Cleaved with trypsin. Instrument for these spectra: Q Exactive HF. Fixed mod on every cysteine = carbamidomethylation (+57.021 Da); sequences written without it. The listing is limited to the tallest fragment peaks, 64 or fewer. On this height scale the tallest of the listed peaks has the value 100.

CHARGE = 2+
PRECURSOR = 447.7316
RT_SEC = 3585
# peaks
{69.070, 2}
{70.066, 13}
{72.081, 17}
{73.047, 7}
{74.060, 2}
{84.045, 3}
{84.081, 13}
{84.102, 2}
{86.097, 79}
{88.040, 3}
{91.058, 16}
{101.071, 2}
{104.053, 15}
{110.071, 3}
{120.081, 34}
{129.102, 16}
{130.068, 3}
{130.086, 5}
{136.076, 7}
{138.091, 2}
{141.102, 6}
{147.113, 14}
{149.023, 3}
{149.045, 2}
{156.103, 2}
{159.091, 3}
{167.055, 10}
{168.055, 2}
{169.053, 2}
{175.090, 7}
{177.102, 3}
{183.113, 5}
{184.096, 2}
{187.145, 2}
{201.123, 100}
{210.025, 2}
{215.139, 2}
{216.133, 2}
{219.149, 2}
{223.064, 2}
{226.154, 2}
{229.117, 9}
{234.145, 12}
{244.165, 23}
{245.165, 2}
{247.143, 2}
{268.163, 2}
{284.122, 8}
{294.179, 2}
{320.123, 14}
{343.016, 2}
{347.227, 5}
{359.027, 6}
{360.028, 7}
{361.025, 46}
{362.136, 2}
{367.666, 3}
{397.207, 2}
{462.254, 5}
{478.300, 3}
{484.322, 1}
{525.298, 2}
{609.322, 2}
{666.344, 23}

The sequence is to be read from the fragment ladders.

Charge 2+ and m/z 447.7316 put the neutral mass of the precursor at 893.449 Da.

y series, read from the C-terminus, starting from water plus a proton (19.018):
y1 147.113: +128.095 = K
y2 234.145: +87.032 = S
y3 347.227: +113.082 = L/I
y4 462.254: +115.027 = D
y5 609.322: +147.068 = F
y6 666.344: +57.022 = G
Intact peptide (MH+) less the final y ion: 228.11 = a gap that may be D + L/I, or E + V, or M + P (this step gives no order)

Reading, N- to C-terminus: {228.11}GFDLSK (unresolved stretches are given as masses). Read L as L or I.

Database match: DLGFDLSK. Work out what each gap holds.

228.11 Da is DL, whose residues add up to 228.111.
Whole peptide: calculated 893.449 Da, measured 893.449.

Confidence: secure, 99%
Fragment annotation:
- 201.12: a2
- 86.10: immonium L/I
- 120.08: immonium F
- 666.34: y6
- 129.10: y1-18
- 147.11: y1
- 320.12: int GFD
- 84.08: immonium K-17
- 234.15: y2
- 229.12: b2
- 462.25: y4
- 130.09: y1-17
- 347.23: y3
- 88.04: a1
- 216.13: y2-18
- 609.32: y5